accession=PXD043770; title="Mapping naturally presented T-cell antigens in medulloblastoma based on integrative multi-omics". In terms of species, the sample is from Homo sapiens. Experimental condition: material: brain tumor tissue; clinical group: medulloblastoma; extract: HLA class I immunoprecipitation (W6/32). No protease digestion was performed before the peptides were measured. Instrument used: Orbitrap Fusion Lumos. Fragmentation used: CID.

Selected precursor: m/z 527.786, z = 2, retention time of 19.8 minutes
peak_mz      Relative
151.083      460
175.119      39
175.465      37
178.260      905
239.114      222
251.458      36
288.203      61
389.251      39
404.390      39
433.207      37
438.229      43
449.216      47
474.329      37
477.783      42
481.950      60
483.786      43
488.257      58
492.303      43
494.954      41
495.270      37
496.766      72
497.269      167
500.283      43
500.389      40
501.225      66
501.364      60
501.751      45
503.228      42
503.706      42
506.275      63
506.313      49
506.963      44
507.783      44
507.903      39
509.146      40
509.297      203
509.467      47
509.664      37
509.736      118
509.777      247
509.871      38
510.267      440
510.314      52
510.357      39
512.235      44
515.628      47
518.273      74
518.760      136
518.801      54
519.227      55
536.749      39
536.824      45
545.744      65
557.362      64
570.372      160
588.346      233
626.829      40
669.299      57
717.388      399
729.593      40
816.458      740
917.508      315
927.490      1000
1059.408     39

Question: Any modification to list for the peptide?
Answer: Modifications to report: none.

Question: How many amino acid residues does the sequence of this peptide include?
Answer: The peptide has 9 residues.

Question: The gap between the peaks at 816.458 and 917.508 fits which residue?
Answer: The gap amounts to 101.050; the matching residue is threonine (T) at residue mass 101.048.

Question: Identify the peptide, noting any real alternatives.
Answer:
* HTVEQATLR, 99%

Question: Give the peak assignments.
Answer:
y1 175.119
b2 239.114
y2 288.203
y3 389.251
b4-H2O 449.216
y5 588.346
y6 717.388
y7 816.458
y8 917.508

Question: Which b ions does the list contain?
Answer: b2.